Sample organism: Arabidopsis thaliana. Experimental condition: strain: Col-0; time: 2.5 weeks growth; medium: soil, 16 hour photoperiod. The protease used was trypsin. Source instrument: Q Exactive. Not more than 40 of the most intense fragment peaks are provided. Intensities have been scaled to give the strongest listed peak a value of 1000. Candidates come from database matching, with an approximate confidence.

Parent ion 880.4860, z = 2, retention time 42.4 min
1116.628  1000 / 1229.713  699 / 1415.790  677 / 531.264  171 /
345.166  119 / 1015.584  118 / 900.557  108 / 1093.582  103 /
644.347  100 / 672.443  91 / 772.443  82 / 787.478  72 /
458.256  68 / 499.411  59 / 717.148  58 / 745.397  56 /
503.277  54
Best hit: TDKWITDLDLLTGLR, 99%
Modified residues: none
Elemental formula: C79H130N20O25
Precursor mass error: +3.3 ppm
Backbone bonds with an ion: 8 of 14
Assigned peaks: b4 531.26, b5 644.35, y6 672.44, b6 745.40, y13^2 772.44, y7 787.48, y8 900.56, y9 1015.58, y10 1116.63, y11 1229.71, y12 1415.79